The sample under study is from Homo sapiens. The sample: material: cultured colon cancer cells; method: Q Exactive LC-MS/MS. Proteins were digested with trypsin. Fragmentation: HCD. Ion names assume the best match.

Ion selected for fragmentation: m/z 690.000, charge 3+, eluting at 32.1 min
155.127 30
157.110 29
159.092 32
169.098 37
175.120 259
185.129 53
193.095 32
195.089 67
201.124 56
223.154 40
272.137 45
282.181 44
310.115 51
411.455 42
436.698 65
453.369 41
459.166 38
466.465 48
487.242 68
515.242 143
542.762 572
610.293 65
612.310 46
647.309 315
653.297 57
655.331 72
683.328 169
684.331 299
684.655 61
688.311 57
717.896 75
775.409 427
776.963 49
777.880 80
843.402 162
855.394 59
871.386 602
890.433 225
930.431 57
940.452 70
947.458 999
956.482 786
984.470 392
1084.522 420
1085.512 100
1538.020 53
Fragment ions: y1 +R = 175.120; y5 = 647.309; y6 +K = 775.409; y7 +D = 890.433; y8 +G = 947.458; y9 +H = 1084.522; y9(2+) = 542.762; b2 +RD = 272.137; b4 +GW = 515.242; b6 +PA = 683.328; b8 +MG = 871.386; b9 +I = 984.470; y1-H2O = 157.110; y8-NH3 = 930.431; a4 = 487.242; a6 = 655.331; a8 = 843.402; a9 = 956.482; precursor-NH3(3+) = 684.331; internal PA = 169.098; internal HG = 195.089; internal HGD = 310.115; imm(W) = 159.092
ID: RDGWPAMGIHGDKSQQER (high)
PTMs: none
Elemental formula: C86H134N30O28S
Monoisotopic mass: 2066.9705 Da
Intensity explained: 83%
Bonds covered: 10 of 17
Taxon: Homo sapiens
Neutral mass: 2066.978 Da
Stretches of unproven order: R1-D2, G3-W4, P5-A6, M7-G8, S14-E17